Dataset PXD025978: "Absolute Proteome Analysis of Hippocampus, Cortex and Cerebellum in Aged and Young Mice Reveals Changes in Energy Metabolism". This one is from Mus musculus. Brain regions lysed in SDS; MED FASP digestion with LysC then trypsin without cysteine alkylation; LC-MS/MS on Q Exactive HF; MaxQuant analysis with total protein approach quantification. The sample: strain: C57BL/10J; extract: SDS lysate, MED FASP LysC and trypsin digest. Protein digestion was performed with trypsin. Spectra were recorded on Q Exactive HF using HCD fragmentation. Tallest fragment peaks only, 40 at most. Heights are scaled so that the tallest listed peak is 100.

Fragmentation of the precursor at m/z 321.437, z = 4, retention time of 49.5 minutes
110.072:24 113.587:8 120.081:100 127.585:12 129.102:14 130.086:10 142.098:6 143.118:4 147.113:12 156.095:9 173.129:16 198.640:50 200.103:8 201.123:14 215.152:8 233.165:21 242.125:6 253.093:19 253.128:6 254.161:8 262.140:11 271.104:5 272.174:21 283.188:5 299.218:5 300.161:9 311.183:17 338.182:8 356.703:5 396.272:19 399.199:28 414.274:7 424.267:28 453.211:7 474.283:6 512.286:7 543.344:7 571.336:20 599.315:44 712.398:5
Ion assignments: y1 (147.113), y2 (262.140), y3 (399.199), y3++ (200.103), y4 (512.286), y5 (599.315), y5++ (300.161), y6 (712.398), y6++ (356.703), b2 (254.161), b2++ (127.585), b3 (311.183), b3++ (156.095), b4 (424.267), b5 (571.336), y1-H2O (129.102), y1-NH3 (130.086), a3 (283.188), a4 (396.272), a5 (543.344), int IS-CO (173.129), int IS (201.123), int HD (253.093), int SIH (338.182), int SIHD (453.211), int RGLF (474.283), imm(H) (110.072), imm(F) (120.081)
Rank 1: PRGLFISIHDK 0.99
PTMs: none; Molecular formula: C59H95N17O15; Theoretical neutral mass: 1281.7194 Da; Bonds covered: 9 of 10; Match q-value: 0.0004; From protein: NADP-dependent malic enzyme (Me1, P06801); Protein positions: 120-130; Organism: Mus musculus; Order not fixed by the main ion series: P1-R2